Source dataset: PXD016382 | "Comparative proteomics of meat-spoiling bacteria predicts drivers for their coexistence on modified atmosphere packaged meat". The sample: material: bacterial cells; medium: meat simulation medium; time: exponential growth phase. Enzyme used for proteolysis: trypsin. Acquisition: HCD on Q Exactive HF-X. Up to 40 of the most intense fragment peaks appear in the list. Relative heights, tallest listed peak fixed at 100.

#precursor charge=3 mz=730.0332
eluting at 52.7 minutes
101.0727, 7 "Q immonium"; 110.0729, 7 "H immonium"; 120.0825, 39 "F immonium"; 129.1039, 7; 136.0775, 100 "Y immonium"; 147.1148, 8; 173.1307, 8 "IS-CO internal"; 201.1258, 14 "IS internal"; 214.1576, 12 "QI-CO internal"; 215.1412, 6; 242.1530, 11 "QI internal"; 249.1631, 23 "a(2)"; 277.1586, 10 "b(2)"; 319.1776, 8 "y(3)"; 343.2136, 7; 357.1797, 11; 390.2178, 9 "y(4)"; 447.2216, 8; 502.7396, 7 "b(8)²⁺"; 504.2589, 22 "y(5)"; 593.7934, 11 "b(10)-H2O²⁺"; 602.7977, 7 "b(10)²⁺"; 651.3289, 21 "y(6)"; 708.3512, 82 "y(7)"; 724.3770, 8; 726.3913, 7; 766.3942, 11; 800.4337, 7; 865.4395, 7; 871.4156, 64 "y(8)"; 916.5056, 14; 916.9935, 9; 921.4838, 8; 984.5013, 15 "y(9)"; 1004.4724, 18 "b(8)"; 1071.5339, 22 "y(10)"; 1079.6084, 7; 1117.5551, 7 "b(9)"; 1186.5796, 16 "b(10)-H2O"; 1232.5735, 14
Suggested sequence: YLNFHNSQISLYGFNASGR
Conf.: near certain, 99%
Close rivals: none in contention
PTMs: none; Elemental formula: C99H142N28O29; Precursor mass error: +12.8 ppm; Explained intensity: 80%; Neutral mass: 2187.078 Da; Order not shown by the fragments: Y1-L2, N3-Q8, S17-R19